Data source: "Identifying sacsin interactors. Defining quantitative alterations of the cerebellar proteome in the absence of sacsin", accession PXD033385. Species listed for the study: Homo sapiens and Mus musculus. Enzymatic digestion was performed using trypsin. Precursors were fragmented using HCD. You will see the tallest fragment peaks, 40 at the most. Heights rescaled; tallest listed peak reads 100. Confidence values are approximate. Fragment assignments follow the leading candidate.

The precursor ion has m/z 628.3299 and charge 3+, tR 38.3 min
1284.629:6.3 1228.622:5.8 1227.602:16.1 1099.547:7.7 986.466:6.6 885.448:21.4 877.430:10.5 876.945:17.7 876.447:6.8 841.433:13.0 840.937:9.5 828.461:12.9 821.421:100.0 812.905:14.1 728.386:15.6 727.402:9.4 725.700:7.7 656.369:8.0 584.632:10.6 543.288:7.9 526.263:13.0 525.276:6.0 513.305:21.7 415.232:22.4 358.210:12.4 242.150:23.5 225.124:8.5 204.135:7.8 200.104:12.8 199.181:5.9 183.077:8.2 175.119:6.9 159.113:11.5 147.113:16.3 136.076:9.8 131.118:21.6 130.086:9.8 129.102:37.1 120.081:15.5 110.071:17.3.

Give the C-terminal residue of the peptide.
Lysine (K)

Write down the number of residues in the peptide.
The peptide has 17 residues.

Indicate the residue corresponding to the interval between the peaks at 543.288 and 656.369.
The step is 113.081; leucine or isoleucine (L/I) has residue mass 113.084 and matches it.

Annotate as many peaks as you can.
| m/z | ion |
|---|---|
| 821.421 | y(15)++ |
| 129.102 | y(1)-H2O |
| 242.150 | b(2) |
| 415.232 | y(5) |
| 885.448 | y(16)++ |
| 876.945 | y(16)-NH3++ |
| 147.113 | y(1) |
| 1227.602 | b(10) |
| 728.386 | y(14)++ |
| 812.905 | y(15)-NH3++ |
| 526.263 | y(6)-NH3 |
| 828.461 | y(9) |
| 358.210 | y(4) |
| 130.086 | y(1)-NH3 |
| 727.402 | y(8) |
| 225.124 | b(2)-NH3 |
| 656.369 | y(7) |
| 543.288 | y(6) |
| 204.135 | y(2) |
| 876.447 | y(16)-H2O++ |

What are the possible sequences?
IQWEERNVTAIQGPGGK [very high, 99%]